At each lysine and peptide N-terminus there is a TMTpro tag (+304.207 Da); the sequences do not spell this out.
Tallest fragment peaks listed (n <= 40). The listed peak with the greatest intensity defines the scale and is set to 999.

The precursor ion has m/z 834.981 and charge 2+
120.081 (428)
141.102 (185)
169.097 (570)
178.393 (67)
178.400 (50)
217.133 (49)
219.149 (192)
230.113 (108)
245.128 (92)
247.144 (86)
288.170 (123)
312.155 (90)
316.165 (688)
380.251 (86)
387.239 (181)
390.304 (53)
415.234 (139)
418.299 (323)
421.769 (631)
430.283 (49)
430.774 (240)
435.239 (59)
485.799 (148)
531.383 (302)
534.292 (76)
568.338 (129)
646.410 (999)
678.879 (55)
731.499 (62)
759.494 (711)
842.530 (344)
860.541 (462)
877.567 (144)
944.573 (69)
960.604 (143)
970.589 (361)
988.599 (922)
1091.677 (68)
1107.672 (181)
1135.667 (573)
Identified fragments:
* 534.292 = y5
* 418.299 = b1
* 531.383 = b2
* 646.410 = b3
* 759.494 = b4
* 860.541 = b5
* 988.599 = b6
* 1135.667 = b7
* 842.530 = b5-18
* 970.589 = b6-18
* 390.304 = a1
* 731.499 = a4
* 960.604 = a6
* 1107.672 = a7
* 141.102 = internal PA-28
* 169.097 = internal PA
* 217.133 = internal FP-28
* 219.149 = internal FV-28
* 230.113 = internal TQ
* 245.128 = internal FP
* 247.144 = internal FV
* 316.165 = internal FPA
* 415.234 = internal PAFV
* 120.081 = immonium F
Hits:
1. LIDLTQFPAFVT	99%
Calculated monoisotopic mass: 1667.9459 Da
Share of listed intensity explained: 79%
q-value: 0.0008
Measured neutral mass: 1667.947 Da

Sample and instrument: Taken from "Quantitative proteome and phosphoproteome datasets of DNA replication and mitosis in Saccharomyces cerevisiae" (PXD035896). The biological source of the sample is Saccharomyces cerevisiae. Cells harvested by centrifugation, rinsed with 20% TCA, digested, TMT-labelled and multiplexed; proteome and phosphopeptide-enriched fractions analysed on Orbitrap Fusion Lumos and Orbitrap Eclipse. The protein sample was treated with trypsin for digestion. Fragmentation was done with HCD.